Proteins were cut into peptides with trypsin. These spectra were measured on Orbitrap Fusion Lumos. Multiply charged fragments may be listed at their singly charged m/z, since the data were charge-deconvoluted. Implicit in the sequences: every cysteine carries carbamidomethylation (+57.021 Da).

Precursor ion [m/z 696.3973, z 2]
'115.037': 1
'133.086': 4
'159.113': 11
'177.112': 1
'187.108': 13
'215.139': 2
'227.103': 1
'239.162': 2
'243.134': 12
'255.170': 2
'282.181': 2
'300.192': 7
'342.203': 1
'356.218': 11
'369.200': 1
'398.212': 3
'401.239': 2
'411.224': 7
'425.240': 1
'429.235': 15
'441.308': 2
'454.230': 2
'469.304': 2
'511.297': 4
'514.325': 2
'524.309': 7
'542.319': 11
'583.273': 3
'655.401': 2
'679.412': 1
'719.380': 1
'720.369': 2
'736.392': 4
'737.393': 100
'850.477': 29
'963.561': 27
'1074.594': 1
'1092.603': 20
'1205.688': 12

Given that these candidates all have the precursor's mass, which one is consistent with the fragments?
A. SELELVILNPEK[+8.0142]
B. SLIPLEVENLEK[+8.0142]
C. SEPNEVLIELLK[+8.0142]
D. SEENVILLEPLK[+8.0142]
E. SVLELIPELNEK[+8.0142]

Which one? E, SVLELIPELNEK[+8.0142]. Count the b and y ions that match: 0 for A, 1 for B, 0 for C, 0 for D and 13 for E.

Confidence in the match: firm, 99%
Fragment ions: y3 (398.21); y4 (511.30); y6 (737.39); y6++ (369.20); y7 (850.48); y8 (963.56); y9 (1092.60); y10 (1205.69); b2 (187.11); b3 (300.19); b4 (429.24); b5 (542.32); b6 (655.40); y6-H2O (719.38); y6-NH3 (720.37); y9-H2O (1074.59); b3-H2O (282.18); b4-H2O (411.22); b5-H2O (524.31); a2 (159.11); a4 (401.24); a5 (514.33); int. LE-CO (215.14); int. PE (227.10); int. LE (243.13); int. VLE (342.20); int. LEL (356.22); int. PELN (454.23); int. LELI (469.30); int. PELNE (583.27)